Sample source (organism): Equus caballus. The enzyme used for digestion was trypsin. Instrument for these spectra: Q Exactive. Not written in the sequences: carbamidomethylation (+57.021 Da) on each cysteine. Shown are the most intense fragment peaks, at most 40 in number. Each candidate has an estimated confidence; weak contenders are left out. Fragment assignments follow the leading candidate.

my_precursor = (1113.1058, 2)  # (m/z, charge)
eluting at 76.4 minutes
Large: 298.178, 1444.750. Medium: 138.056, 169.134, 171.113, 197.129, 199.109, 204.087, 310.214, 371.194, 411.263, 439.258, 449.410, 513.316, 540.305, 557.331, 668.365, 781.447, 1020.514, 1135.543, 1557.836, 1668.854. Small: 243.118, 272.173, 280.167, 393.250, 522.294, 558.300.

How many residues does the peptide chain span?
Residue count: 21.

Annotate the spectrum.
[(272.173, "y2"), (513.316, "y5"), (1020.514, "y10"), (1135.543, "y11"), (1444.750, "y14"), (1557.836, "y15"), (199.109, "b2"), (298.178, "b3"), (411.263, "b4"), (540.305, "b5"), (668.365, "b6"), (781.447, "b7"), (1668.854, "y16-17"), (280.167, "b3-18"), (393.250, "b4-18"), (522.294, "b5-18"), (171.113, "a2"), (169.134, "int. PV-28"), (197.129, "int. PV"), (310.214, "int. PVL"), (371.194, "int. LEQ"), (439.258, "int. PVLE")]

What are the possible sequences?
1. TPVLEQLPVLDASFSDLGAPR (0.99)

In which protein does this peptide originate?
Collagen alpha-2(XI) chain (COL11A2, A0A9L0SVZ6), residues 1760 to 1780.

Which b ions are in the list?
b2, b3, b4, b5, b6 and b7.

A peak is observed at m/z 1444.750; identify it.
m/z 1444.750: y14, the last 14 residues (PVLDASFSDLGAPR), charge 1+.

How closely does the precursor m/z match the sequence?
The calculated m/z equals 1113.0943; accordingly, the error equals +10.4 ppm.